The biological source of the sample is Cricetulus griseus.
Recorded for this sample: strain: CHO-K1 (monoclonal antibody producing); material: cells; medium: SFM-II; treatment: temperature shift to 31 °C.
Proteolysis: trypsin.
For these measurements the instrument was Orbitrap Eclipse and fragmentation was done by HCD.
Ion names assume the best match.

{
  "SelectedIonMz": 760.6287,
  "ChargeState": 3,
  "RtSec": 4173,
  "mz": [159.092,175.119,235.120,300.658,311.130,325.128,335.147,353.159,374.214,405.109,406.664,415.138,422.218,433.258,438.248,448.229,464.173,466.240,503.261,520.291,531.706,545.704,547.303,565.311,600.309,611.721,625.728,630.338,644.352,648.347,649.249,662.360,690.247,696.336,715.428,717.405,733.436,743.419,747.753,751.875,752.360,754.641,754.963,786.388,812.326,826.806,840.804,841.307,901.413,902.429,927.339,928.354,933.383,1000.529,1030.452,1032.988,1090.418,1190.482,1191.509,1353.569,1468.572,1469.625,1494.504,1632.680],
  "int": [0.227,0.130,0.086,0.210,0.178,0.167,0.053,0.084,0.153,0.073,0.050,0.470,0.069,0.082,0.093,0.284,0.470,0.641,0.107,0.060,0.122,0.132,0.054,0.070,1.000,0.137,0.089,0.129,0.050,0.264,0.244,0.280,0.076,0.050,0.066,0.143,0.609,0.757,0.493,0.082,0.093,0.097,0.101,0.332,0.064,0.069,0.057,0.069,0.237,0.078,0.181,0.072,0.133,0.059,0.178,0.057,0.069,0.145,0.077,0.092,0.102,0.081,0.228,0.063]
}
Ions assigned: 159.092 is W immonium | 175.119 is y1 | 235.120 is internal-PH | 300.658 is y5 2+ | 325.128 is b5 2+ | 374.214 is y3 | 405.109 is internal-C[+57.0215]ED | 406.664 is b6 2+ | 415.138 is b3 | 464.173 is b7 2+ | 503.261 is y4 | 545.704 is b8 2+ | 600.309 is y5 | 625.728 is b9 2+ | 649.249 is b5 | 690.247 is b10 2+ | 747.753 is b11 2+ | 754.641 is parent-H2O 3+ | 754.963 is parent-NH3 3+ | 786.388 is y6 | 840.804 is b12 2+ | 841.307 is b12 2+ 13C | 901.413 is y7 | 927.339 is b7 | 933.383 is y14 2+ | 1030.452 is y8 | 1090.418 is b8 | 1190.482 is y9 | 1353.569 is y10 | 1468.572 is y11 | 1494.504 is b11
Peptide call: C[+39.9949]RDPHYDYC[+57.0215]EDWPEAQR - leaning, 70%